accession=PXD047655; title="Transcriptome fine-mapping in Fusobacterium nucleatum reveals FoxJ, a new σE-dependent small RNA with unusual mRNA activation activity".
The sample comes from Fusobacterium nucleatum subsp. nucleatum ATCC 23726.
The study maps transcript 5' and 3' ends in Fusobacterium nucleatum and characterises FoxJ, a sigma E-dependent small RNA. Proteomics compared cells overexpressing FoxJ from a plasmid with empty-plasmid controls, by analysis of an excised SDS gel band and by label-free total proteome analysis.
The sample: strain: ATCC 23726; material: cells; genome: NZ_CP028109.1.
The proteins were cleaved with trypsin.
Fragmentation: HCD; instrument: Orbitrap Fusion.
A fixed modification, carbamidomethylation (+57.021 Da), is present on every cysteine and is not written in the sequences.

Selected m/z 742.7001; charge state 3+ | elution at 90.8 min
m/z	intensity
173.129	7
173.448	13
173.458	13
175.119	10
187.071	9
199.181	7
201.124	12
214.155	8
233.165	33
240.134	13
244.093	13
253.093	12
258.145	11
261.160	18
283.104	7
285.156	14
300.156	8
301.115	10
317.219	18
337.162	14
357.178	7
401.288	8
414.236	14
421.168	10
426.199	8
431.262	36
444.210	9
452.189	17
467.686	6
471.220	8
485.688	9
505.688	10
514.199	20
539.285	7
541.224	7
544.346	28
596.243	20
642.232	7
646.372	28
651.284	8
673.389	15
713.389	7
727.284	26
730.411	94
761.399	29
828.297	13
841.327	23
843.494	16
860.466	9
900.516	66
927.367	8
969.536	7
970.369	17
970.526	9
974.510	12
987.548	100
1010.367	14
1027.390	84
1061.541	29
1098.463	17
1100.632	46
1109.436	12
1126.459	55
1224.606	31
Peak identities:
| m/z | ion |
|---|---|
| 173.129 | int(IS-CO) |
| 187.071 | int(EG) |
| 201.124 | int(IS) |
| 240.134 | int(ISG-H2O) |
| 244.093 | int(NE) |
| 253.093 | int(HD) |
| 258.145 | int(ISG) |
| 283.104 | int(NEG-H2O) |
| 285.156 | int(ING) |
| 300.156 | int(LGE) |
| 301.115 | int(NEG) |
| 317.219 | y3+ |
| 337.162 | b3+ |
| 357.178 | int(EIN) |
| 414.236 | y4-NH3+ |
| 421.168 | b8++ |
| 431.262 | y4+ |
| 452.189 | b4+ |
| 485.688 | b9++ |
| 505.688 | b10-NH3++ |
| 514.199 | b10++ |
| 544.346 | y5+ |
| 596.243 | b6+ |
| 673.389 | y6+ |
| 713.389 | y7-NH3+ |
| 727.284 | b7+ |
| 730.411 | y7+ |
| 841.327 | b8+ |
| 843.494 | y8+ |
| 900.516 | y9+ |
| 969.536 | y10-H2O+ |
| 970.369 | b9+ |
| 970.526 | y10-NH3+ |
| 987.548 | y10+ |
| 1010.367 | b10-NH3+ |
| 1027.390 | b10+ |
| 1098.463 | a11+ |
| 1100.632 | y11+ |
| 1109.436 | b11-NH3+ |
| 1126.459 | b11+ |
Peptide matches:
* AQHDSGMNEGVISGLGEINGLK | 0.35
* AQHDSGMNEGVISGIGELNGIK | 0.30
* AQHDSGMNEGVISGIGEINGLK | 0.30
Measured neutral mass: 2225.078 Da